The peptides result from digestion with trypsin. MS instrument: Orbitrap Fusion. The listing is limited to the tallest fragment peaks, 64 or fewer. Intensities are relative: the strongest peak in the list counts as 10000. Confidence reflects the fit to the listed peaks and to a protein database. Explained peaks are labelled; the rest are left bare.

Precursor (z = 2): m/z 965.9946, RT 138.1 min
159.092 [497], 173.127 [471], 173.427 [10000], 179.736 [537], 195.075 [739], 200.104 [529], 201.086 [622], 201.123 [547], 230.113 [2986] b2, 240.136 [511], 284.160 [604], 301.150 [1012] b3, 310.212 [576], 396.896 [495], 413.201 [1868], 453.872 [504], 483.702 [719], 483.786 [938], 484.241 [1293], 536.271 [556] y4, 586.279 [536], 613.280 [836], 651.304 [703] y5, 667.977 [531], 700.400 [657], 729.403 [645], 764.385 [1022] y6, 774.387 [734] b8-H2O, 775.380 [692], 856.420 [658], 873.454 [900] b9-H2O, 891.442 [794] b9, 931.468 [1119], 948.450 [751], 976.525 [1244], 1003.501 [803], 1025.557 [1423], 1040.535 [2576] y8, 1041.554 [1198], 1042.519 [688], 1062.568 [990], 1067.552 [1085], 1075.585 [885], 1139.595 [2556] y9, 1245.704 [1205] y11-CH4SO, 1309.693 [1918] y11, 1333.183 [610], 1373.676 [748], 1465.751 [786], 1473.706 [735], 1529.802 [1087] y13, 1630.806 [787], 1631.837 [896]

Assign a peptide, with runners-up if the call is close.
TQATGYGLVYILDEM(ox)LK
Estimated confidence: 99%
Next best: none close